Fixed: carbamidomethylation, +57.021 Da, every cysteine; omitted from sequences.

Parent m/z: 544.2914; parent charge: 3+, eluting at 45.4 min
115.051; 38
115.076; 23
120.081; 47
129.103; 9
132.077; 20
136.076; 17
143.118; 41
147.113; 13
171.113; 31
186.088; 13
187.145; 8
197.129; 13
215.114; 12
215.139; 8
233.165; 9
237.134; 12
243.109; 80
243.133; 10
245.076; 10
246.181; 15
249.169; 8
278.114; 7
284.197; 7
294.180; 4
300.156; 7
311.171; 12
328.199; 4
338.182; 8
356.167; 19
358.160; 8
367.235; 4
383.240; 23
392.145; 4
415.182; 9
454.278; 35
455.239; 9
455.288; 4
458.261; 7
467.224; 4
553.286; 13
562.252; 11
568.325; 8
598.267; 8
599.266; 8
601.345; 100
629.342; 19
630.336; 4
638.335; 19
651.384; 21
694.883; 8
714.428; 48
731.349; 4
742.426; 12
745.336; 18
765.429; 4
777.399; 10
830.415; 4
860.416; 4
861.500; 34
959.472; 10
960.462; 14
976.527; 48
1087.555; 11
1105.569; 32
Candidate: GGQIGLEDFIFAHVK
Reliability: 65%
Other candidates: GGQLGLEDFIFAHVK 30%
These differ only by I and L, which have the same mass.
Peak assignments under the best match:
115.05 → b2
120.08 → immonium F
129.10 → y1-H2O
143.12 → internal-IG-CO
147.11 → y1
171.11 → internal-IG
186.09 → internal-GQ
215.11 → a3
215.14 → internal-LE-CO
237.13 → internal-HV
243.11 → b3
243.13 → internal-LE
245.08 → internal-ED
246.18 → y2
284.20 → internal-IGL
300.16 → internal-GLE
338.18 → b4-H2O
358.16 → internal-LED
383.24 → y3
392.15 → internal-EDF
415.18 → internal-GLED
454.28 → y4
455.24 → internal-FAHV
553.29 → y9 2+
601.35 → y5
629.34 → y11-H2O 2+
638.34 → y11 2+
694.88 → y12 2+
714.43 → y6
861.50 → y7
976.53 → y8
1087.56 → y9-H2O
1105.57 → y9

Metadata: Organism(s): Homo sapiens. Recorded for this sample: run type: fraction series; strain: Hep3B; material: cells; health: hepatocellular carcinoma; method: Q Exactive, data-dependent LC-MS/MS; fraction: fraction 15. Method used for fragmentation: HCD.